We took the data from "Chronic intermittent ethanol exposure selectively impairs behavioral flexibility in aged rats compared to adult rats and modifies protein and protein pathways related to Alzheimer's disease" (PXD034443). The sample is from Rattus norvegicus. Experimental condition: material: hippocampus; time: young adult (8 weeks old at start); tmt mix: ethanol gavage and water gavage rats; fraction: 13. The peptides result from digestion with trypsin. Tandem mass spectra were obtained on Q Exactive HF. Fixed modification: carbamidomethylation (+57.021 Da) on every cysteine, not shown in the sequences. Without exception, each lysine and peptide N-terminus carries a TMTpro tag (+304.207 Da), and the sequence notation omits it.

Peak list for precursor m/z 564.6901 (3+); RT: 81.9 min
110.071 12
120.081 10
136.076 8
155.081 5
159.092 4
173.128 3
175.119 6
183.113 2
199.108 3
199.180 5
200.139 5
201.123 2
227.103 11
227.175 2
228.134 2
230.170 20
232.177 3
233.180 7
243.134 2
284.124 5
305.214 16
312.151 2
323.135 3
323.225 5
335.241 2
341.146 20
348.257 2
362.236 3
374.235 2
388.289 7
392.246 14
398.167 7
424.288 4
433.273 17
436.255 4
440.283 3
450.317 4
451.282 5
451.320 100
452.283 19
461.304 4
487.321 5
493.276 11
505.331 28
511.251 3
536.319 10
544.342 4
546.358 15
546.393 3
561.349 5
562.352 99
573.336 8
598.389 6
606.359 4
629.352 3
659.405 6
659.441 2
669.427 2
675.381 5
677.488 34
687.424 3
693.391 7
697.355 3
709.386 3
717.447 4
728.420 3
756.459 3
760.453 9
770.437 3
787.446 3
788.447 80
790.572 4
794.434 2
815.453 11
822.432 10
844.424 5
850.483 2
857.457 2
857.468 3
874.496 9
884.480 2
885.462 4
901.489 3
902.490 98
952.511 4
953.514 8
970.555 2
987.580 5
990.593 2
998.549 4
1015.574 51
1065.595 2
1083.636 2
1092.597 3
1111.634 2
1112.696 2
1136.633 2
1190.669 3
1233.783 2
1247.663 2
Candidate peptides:
- SLGPENLLLK | 99%
Share of listed intensity explained: 66%; Backbone bonds with an ion: 8 of 9; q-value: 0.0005; Protein's organism: Rattus norvegicus; Stretches of unproven order: none
Fragment matches:
- 155.081: GP internal
- 199.108: PE-CO internal
- 199.180: LL-CO internal
- 200.139: NL-CO internal
- 227.103: PE internal
- 227.175: LL internal
- 228.134: NL internal
- 284.124: GPE internal
- 305.214: whole tag
- 323.135: PEN-H2O internal
- 341.146: PEN internal
- 392.246: b1
- 398.167: GPEN internal
- 451.320: y1
- 487.321: b2-H2O
- 505.331: b2
- 544.342: b3-H2O
- 546.393: y2-H2O
- 562.352: b3
- 659.405: b4
- 677.488: y3
- 760.453: a5
- 770.437: b5-H2O
- 788.447: b5
- 790.572: y4
- 874.496: a6
- 884.480: b6-H2O
- 885.462: b6-NH3
- 902.490: b6
- 987.580: a7
- 998.549: b7-NH3
- 1015.574: b7
- 1111.634: b8-NH3
- 1112.696: y7-H2O